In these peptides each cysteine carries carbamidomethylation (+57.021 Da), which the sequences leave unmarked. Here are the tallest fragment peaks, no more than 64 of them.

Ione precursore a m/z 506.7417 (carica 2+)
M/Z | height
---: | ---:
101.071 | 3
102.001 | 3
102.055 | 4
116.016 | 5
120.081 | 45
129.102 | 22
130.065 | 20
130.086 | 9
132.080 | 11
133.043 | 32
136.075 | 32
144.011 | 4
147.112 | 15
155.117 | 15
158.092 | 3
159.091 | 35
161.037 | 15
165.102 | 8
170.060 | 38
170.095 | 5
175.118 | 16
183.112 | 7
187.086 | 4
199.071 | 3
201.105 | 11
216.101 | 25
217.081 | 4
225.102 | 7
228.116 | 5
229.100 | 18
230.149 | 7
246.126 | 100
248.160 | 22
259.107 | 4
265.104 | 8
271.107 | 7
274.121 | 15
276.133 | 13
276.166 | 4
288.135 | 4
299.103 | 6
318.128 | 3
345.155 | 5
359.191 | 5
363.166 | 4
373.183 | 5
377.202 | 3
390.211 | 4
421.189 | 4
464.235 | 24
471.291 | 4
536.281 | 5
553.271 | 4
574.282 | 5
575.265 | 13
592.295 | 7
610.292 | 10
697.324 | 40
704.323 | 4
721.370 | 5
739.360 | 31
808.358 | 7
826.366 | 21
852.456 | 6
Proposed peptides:
* CLFCVWK, very high, 98%
Molecular formula: C47H69N11O10S2
Monoisotopic mass: 1011.4670 Da
Mass error: +1.8 ppm
Bonds covered: 3 of 6
From protein: UDP-glucuronosyltransferase 2B4 (UGT2B4, P06133)
Protein positions: 511-517
Order taken from the database: C1-L2, C4-W6
Interpreted peaks: 120.08 (immonium F), 129.10 (y1-H2O), 130.09 (y1-NH3), 133.04 (a1), 147.11 (y1), 159.09 (immonium W), 246.13 (a2), 274.12 (b2), 288.14 (y4-NH3++), 421.19 (b3), 574.28 (y4-H2O), 575.27 (y4-NH3), 592.30 (y4), 739.36 (y5)

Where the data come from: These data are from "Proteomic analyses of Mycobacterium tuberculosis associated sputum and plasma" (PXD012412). Organisms in this study: Mycobacterium tuberculosis and Homo sapiens. Sample conditions: extract: FASP tryptic digest. The digest was prepared with trypsin. These are HCD spectra acquired on Q Exactive.